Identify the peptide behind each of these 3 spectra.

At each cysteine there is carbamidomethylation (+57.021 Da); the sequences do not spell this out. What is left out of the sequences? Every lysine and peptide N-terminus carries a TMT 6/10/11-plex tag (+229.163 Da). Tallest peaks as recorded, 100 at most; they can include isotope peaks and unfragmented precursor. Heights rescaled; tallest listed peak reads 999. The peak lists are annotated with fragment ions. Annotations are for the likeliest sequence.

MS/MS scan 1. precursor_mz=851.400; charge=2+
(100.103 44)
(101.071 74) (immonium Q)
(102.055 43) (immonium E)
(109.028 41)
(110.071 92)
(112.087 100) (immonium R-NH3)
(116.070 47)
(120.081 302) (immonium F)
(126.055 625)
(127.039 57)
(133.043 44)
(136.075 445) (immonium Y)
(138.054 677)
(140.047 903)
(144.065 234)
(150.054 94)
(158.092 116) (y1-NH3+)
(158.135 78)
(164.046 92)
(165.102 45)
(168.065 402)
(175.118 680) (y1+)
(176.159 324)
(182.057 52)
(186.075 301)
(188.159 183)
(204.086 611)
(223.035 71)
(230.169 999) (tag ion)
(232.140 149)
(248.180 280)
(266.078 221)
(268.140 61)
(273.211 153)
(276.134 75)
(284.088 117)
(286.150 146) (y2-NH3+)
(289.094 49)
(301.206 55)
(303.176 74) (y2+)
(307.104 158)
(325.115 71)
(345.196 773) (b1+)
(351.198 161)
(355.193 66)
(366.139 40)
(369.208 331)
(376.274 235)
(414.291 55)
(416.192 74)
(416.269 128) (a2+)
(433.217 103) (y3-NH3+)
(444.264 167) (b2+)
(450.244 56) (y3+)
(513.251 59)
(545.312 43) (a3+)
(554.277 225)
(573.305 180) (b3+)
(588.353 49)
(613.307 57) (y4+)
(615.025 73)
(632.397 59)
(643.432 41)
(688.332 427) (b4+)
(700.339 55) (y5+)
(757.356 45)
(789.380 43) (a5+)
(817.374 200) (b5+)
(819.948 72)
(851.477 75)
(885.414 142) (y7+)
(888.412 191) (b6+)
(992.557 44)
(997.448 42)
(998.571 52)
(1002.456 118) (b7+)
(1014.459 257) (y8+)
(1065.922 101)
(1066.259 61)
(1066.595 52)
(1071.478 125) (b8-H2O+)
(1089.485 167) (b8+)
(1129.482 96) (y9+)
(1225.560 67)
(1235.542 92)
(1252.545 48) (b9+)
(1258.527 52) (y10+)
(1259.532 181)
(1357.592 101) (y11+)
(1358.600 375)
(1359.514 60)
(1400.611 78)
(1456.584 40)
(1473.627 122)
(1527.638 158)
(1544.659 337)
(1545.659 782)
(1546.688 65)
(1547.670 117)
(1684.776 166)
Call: DVEDEANSYFQR
P(correct): 99%

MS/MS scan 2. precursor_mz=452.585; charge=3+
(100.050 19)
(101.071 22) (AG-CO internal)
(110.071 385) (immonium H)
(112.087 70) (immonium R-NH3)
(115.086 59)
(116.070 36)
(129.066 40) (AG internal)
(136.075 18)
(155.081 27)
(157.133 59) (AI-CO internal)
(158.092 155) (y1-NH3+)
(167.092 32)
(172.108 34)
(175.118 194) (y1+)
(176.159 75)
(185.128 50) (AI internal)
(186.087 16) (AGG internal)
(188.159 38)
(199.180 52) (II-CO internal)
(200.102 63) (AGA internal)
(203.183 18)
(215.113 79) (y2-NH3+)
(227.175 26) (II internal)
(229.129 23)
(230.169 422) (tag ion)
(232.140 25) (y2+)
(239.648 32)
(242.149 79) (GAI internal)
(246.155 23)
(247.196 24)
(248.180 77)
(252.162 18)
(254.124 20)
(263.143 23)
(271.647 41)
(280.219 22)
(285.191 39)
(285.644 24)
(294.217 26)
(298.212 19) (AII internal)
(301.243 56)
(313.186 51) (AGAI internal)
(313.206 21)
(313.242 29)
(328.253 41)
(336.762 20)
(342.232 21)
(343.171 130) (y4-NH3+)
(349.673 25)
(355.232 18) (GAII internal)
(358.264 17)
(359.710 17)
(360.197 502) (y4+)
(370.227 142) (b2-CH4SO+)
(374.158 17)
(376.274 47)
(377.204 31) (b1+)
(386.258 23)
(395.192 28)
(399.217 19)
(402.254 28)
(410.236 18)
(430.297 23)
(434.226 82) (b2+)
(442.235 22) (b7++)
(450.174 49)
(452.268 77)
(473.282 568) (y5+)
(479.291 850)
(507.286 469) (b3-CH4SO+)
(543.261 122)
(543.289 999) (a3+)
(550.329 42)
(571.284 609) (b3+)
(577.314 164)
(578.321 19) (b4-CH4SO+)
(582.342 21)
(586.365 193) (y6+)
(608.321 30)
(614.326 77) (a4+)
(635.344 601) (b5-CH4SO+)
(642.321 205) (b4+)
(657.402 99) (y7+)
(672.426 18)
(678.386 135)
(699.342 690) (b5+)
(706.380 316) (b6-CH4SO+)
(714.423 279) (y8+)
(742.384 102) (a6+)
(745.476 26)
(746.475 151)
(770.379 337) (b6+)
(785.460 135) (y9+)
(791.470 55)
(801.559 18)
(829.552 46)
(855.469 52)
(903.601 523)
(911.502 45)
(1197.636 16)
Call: M(ox)GHAGAIIAGGR
P(correct): 99%

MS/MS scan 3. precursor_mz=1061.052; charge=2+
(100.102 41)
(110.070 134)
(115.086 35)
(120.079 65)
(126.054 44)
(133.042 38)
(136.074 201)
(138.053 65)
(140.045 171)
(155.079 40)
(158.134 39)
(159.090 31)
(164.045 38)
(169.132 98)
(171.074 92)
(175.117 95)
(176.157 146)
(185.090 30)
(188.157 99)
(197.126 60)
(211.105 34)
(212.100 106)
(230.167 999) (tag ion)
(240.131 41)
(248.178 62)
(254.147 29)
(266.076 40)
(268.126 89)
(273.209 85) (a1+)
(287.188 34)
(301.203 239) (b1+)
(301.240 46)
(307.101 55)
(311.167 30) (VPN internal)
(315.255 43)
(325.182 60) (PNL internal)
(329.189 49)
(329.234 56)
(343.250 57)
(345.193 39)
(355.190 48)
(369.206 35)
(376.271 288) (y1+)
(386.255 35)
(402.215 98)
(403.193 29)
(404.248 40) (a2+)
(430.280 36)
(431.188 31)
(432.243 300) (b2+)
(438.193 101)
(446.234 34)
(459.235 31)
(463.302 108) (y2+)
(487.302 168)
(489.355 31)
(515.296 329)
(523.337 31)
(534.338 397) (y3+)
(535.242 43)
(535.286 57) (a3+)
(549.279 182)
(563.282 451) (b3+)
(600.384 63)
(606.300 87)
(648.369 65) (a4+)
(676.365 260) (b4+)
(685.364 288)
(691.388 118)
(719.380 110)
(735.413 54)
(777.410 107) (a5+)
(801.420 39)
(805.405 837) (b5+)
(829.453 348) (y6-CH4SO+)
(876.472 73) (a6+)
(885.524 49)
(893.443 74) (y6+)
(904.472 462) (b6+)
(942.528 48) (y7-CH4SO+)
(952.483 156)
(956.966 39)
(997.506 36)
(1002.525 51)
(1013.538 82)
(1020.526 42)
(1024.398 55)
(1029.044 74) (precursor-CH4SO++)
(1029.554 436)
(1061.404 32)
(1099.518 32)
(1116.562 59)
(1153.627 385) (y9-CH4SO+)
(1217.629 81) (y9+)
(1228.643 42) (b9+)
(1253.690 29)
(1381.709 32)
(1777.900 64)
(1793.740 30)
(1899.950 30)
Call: AMMIEVPNLPM(ox)DASK
P(correct): 99%

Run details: Taxon: Nematostella vectensis. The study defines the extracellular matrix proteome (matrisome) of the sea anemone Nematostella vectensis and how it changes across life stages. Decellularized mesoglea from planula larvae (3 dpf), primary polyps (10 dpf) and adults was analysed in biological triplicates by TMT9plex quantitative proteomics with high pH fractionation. Protein digestion was performed with trypsin. Data were collected on Q Exactive.